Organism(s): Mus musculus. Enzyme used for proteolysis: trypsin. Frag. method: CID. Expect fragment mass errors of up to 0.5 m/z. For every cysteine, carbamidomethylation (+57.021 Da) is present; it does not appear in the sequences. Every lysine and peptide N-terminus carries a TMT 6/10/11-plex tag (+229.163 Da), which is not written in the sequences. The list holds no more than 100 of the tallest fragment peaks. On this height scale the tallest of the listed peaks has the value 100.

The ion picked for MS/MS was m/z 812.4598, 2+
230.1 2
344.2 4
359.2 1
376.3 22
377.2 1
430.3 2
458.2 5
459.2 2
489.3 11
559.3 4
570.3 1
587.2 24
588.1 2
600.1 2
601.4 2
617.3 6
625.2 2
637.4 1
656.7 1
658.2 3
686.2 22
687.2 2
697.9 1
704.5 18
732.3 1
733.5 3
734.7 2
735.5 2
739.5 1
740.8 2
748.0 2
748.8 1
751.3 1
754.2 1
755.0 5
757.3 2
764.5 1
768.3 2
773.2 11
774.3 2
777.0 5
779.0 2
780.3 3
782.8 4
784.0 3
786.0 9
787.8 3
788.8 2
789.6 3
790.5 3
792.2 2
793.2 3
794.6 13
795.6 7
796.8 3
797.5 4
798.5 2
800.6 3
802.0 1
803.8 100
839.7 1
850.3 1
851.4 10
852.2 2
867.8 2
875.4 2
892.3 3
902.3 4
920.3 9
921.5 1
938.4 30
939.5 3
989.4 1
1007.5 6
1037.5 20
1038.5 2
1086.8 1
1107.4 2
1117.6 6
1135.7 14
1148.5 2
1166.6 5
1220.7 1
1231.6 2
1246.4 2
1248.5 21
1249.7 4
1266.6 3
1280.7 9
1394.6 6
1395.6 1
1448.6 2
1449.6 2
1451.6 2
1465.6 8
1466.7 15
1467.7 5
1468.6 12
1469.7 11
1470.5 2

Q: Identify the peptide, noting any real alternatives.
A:
#1 NNEVSFSQIK 99%

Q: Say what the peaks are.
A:
- prec-H2O(2+), 803.8
- y6, 938.4
- b3, 587.2
- b4, 686.2
- y1, 376.3
- b9, 1248.5
- y7, 1037.5
- y4, 704.5
- b8, 1135.7
- y2, 489.3
- b5, 773.2
- y5, 851.4
- y9, 1280.7
- b6, 920.3
- y3, 617.3
- b8-H2O, 1117.6
- b7, 1007.5
- y8, 1166.6
- b2, 458.2
- b6-H2O, 902.3
- a3, 559.3
- b9+i, 1249.7
- b1, 344.2
- y6+i, 939.5
- a6, 892.3
- a4, 658.2
- b3+i, 588.1
- a2, 430.3
- b2+i, 459.2
- y7+i, 1038.5
- b5+i, 774.3
- y1+i, 377.2

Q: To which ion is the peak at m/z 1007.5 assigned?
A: Peak m/z 1007.5 -> b7: the first 7 residues (NNEVSFS), charge 1+.

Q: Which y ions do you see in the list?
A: y1, y2, y3, y4, y5, y6, y7, y8 and y9.

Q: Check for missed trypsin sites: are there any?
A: No missed cleavages.